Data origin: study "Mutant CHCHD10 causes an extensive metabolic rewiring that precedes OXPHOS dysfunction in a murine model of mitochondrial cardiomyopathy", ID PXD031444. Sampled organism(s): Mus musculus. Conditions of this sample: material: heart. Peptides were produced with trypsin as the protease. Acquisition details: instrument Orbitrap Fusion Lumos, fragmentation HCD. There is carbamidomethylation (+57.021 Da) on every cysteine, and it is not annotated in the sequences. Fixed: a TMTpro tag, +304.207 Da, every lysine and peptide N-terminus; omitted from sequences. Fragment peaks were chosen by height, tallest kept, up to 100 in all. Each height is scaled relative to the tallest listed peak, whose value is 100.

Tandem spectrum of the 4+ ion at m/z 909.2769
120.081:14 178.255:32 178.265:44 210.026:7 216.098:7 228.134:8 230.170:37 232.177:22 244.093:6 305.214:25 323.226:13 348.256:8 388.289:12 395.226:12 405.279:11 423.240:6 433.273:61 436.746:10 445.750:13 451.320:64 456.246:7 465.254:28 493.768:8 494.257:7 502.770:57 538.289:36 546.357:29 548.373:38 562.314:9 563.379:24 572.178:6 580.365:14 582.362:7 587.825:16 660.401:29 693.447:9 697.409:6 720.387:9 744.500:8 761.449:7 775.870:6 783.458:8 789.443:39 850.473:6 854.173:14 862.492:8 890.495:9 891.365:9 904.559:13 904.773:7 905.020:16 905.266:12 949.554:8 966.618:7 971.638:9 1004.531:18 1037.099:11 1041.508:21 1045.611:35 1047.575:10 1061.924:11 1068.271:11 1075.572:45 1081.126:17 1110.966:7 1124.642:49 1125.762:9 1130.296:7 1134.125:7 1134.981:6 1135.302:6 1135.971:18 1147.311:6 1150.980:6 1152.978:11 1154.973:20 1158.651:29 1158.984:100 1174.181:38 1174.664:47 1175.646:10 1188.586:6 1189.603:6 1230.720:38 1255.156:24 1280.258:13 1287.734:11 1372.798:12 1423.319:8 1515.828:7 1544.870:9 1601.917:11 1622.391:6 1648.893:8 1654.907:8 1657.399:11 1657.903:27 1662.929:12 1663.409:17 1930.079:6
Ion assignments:
- internal-TGG, 216.098
- internal-GAV, 228.134
- intact tag, 305.214
- a1, 405.279
- b1, 433.273
- y1, 451.320
- b2, 546.357
- y4 2+, 563.379
- y2, 580.365
- b3, 660.401
- y3, 693.447
- y12 3+, 697.409
- a4, 761.449
- b4, 789.443
- y9 2+, 862.492
- b5, 890.495
- prec-H2O 4+, 904.773
- prec-NH3 4+, 905.020
- prec-NH3 4+ iso1, 905.266
- b7, 1004.531
- y12-NH3 2+, 1037.099
- y12 2+, 1045.611
- a8, 1047.575
- b24 3+, 1061.924
- b8, 1075.572
- y13 2+, 1081.126
- y14 2+, 1124.642
- y15 2+, 1174.181
- y16 2+, 1230.720
- b21 2+, 1255.156
- y17 2+, 1280.258
- b10, 1287.734
- y20 2+, 1372.798
- y21 2+, 1423.319
- b13, 1544.870
Ranking:
  QLNETGGAVLVSAPIRPEEQDKLEK [0.99]
Monoisotopic mass: 3633.0559 Da; Backbone bonds with an ion: 17 of 24; Order not shown by the fragments: P14-R16, P17-D21